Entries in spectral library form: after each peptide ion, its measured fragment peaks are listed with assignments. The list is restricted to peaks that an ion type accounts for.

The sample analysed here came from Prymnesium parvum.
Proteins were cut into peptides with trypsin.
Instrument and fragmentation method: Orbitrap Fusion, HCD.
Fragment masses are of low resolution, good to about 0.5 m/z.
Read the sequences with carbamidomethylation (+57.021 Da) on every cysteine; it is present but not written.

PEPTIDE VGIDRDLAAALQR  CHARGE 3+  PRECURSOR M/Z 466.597
129.1 27 = a2
157.1 19 = b2
175.1 44 = y1
242.2 18 = a3
286.1 20 = y2-NH3
303.2 20 = y2
416.2 26 = y3
487.3 55 = y4
558.4 45 = y5
629.4 30 = y6
649.8 100 = y12++
769.4 13 = b7
857.4 12 = y8
Certainty: almost certain, 99%